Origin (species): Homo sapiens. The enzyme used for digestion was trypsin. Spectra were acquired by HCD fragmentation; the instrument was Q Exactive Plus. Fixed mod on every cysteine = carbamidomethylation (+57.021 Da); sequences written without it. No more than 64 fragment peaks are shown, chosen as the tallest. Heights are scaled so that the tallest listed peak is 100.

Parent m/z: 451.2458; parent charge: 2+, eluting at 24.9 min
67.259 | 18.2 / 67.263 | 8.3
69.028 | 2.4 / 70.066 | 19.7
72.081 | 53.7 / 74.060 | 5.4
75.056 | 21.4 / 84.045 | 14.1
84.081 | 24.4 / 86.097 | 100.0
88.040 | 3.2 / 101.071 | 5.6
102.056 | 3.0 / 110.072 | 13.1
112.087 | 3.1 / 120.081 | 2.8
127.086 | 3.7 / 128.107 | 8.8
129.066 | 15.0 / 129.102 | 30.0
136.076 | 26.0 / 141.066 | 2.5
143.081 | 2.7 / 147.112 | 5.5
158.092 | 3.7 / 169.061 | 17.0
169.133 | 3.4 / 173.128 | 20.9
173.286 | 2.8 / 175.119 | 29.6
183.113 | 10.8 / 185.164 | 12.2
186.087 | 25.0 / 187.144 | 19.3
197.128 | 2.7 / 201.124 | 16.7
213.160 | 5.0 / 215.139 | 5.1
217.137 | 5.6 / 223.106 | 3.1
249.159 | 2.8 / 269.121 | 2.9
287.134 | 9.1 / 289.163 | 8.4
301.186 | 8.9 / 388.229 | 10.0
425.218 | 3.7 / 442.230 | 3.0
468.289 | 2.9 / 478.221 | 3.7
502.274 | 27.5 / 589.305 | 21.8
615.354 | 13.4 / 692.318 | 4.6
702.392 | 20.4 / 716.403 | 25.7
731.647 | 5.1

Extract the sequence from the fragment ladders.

The precursor at m/z 451.2458, charge 2+, has a neutral mass of 900.477 Da.

y ladder as read from the C-terminus, with water plus a proton (19.018) as the base:
y1 175.119: +156.101 = R
y2 289.163: +114.044 = N
y3 388.229: +99.066 = V
y4 502.274: +114.045 = N
y5 615.354: +113.080 = L/I
y6 716.403: +101.049 = T
What is left from the last y ion to MH+: 185.08 = a gap (could be A + N, or G + Q, in either order)

We read the b series from the N-terminus, starting from a proton (1.007):
b2 186.087: +185.080 = a gap (could be A + N, or G + Q, in either order)
b3 287.134: +101.047 = T

These singly charged ions give only part of the sequence: [185.080 Da]TLNVNR. Mass does not tell L from I, so L stands for either.

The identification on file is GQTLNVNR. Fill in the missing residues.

185.080 Da is GQ, whose residues add up to 185.080.
Peptide mass: 900.478 Da (calculated).

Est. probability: 0.99
Assignments: 72.081 is Imm-V; 74.060 is Imm-T; 84.045 is Imm-Q-NH3; 86.097 is Imm-L/I; 101.071 is Imm-Q; 112.087 is Imm-R-NH3; 158.092 is a2; 169.061 is b2-NH3; 175.119 is y1; 186.087 is b2; 187.144 is int. TL-CO; 197.128 is int. TL-H2O; 215.139 is int. TL; 269.121 is b3-H2O; 287.134 is b3; 289.163 is y2; 388.229 is y3; 502.274 is y4; 615.354 is y5; 716.403 is y6